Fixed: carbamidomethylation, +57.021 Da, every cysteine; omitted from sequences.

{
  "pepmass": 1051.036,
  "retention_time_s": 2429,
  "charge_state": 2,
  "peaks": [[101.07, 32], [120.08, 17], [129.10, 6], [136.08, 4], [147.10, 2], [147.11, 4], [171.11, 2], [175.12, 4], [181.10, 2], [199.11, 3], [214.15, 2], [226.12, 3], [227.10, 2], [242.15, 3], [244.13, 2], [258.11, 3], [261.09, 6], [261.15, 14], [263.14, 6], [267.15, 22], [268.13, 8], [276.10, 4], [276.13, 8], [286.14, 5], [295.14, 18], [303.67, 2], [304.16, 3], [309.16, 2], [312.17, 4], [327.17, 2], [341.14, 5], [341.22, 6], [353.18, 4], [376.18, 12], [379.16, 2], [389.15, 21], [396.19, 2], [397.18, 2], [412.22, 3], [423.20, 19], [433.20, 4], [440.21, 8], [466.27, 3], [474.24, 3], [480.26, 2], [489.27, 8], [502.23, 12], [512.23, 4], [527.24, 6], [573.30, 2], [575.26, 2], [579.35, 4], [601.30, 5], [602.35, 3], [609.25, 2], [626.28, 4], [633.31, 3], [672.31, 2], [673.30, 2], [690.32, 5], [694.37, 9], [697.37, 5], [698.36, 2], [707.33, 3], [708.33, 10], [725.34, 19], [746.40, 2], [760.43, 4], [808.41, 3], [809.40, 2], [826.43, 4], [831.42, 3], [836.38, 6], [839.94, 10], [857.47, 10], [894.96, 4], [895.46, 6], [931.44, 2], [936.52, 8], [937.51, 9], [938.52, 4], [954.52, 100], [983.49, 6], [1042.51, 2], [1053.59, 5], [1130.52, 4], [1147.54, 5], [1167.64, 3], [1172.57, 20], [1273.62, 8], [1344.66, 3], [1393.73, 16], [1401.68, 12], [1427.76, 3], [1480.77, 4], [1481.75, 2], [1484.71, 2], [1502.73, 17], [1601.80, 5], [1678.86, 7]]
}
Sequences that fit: {"FFQPTSPENVPPGTIIDNK": "99%"}
Formula: C96H145N23O30; Calculated monoisotopic mass: 2100.0528 Da; Intensity explained: 62%; Cleavages seen: 14 of 18; Observed mass: 2100.057 Da; Residues whose order the peaks leave open: P4-T5, P7-E8, G13-T14
Peak labels:
  954.52 y9
  101.07 imm. Q
  267.15 a2
  423.20 b3
  295.14 b2
  120.08 imm. F
  1393.73 y13
  261.15 y2
  376.18 y3
  708.33 b6
  857.47 y8
  839.94 y16(2+)
  937.51 y9-17
  936.52 y9-18
  440.21 int. PENV
  489.27 y4
  276.13 int. FQ
  1678.86 y16
  129.10 y1-18
  895.46 y17-17(2+)
  341.14 int. PEN
  690.32 b6-18
  1147.54 b10
  697.37 y13(2+)
  286.14 int. PTS
  1053.59 y10
  1480.77 y14
  626.28 int. PTSPEN
  894.96 y17-18(2+)
  579.35 int. PPGTII
  760.43 y7
  1130.52 b10-17
  147.11 y1
  512.23 int. PTSPE
  353.18 int. PPGT
  831.42 y16-17(2+)
  602.35 y5
  226.12 int. QP
  466.27 int. PPGTI
  199.11 int. PT
  1167.64 y11
  1042.51 p-17(2+)
  181.10 int. PT-18
  227.10 int. PE
  244.13 y2-17
  327.17 int. QPT
  309.16 int. QPT-18
  171.11 int. PT-28

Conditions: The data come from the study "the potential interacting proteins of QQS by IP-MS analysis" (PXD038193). organism=Arabidopsis thaliana. Anthers at flower stages 12-15 were collected; proteins were immunoprecipitated via the FLAG or GFP tag and analysed by LC-MS/MS on an LTQ instrument. Sample details: material: anthers; time: flower stage 12-15; genotype: wild type; extract: anti-FLAG immunoprecipitation. The enzyme used for digestion was trypsin. Note that the data were acquired on LTQ with HCD fragmentation.